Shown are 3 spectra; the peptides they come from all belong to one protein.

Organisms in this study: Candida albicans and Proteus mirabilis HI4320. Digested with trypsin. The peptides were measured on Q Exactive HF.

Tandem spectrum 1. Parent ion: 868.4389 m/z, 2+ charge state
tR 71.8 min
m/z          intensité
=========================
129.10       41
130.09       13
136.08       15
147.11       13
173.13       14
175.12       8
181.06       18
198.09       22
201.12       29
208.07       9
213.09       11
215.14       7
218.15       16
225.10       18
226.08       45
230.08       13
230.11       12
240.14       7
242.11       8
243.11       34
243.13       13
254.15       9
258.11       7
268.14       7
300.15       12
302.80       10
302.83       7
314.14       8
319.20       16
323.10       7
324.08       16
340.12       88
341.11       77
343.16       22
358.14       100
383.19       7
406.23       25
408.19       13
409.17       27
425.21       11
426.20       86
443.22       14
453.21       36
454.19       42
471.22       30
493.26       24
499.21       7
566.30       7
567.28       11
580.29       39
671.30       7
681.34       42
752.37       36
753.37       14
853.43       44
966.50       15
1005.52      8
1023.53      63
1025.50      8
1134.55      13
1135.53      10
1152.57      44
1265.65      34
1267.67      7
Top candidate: QNDIIEGLTATSSSTAK
Chance of being right: 99%
Other possibilities: n/a
Annotation: [(358.14, "b3+"), (340.12, "b3-H2O+"), (341.11, "b3-NH3+"), (1023.53, "y11+"), (226.08, "b2-NH3+"), (1152.57, "y12+"), (853.43, "y9+"), (454.19, "b4-NH3+"), (681.34, "y7+"), (129.10, "y1-H2O+"), (580.29, "y6+"), (752.37, "y8+"), (453.21, "b4-H2O+"), (243.11, "b2+"), (1265.65, "y13+"), (471.22, "b4+"), (201.12, "y2-NH3+"), (406.23, "y4+"), (493.26, "y5+"), (343.16, "int. NDI"), (225.10, "b2-H2O+"), (319.20, "y3+"), (218.15, "y2+"), (966.50, "y10+"), (443.22, "a4+"), (1134.55, "y12-H2O+"), (130.09, "y1-NH3+"), (243.13, "int. IE"), (230.08, "int. ND"), (147.11, "y1+"), (300.15, "int. IEG"), (567.28, "b5-NH3+"), (1005.52, "y11-H2O+"), (566.30, "b5-H2O+"), (215.14, "int. LT")]

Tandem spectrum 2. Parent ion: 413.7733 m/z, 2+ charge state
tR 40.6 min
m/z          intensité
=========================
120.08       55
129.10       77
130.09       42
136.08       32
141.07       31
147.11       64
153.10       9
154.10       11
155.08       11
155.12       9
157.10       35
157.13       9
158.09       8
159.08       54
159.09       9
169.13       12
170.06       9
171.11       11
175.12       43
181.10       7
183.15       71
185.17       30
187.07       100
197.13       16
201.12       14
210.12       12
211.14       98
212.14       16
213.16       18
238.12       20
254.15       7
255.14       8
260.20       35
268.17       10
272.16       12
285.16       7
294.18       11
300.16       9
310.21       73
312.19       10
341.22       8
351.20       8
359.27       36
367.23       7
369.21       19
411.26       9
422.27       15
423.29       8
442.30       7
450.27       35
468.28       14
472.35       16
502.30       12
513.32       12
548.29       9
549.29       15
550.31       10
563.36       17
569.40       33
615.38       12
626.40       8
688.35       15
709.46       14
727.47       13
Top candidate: VGTPIVIK
Chance of being right: 99%
Other possibilities: n/a
Annotation: [(129.10, "a2+"), (310.21, "int. PIV"), (147.11, "y1+"), (130.09, "y1-NH3+"), (359.27, "y3+"), (450.27, "b5-H2O+"), (157.10, "b2+"), (260.20, "y2+"), (569.40, "y5+"), (369.21, "int. GTPI"), (472.35, "y4+"), (709.46, "y7-H2O+"), (468.28, "b5+"), (727.47, "y7+"), (294.18, "int. TPI-H2O"), (312.19, "int. TPI"), (411.26, "int. TPIV"), (423.29, "int. PIVI")]

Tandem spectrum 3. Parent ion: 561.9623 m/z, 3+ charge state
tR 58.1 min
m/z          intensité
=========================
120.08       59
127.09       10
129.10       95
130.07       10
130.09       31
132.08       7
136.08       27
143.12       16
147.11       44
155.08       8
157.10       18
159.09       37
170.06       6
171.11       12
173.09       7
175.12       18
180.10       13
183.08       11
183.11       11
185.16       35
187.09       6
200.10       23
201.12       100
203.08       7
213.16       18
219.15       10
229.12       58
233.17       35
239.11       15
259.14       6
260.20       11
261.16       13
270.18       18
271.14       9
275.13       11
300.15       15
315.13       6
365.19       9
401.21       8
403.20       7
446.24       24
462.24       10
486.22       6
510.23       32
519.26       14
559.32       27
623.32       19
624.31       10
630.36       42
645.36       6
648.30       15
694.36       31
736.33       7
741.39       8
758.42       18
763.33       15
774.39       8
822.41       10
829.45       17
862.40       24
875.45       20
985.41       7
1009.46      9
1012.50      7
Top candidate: GVIVAMTHTEAENAIK
Chance of being right: 99%
Other possibilities: n/a
Annotation: [(129.10, "a2+"), (147.11, "y1+"), (130.09, "y1-NH3+"), (875.45, "y8+"), (270.18, "b3+"), (157.10, "b2+"), (260.20, "y2+"), (774.39, "y7+"), (403.20, "int. VAMT"), (1012.50, "y9+"), (315.13, "int. AEN"), (645.36, "y6+")]

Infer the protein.
Phosphoribosylamine--glycine ligase (purD, B4EYT3, Proteus mirabilis).

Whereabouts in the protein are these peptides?
VGTPIVIK (138-145), GVIVAMTHTEAENAIK (154-169), QNDIIEGLTATSSSTAK (347-363).

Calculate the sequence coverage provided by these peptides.
Covered: 41 of 429 residues = 10%.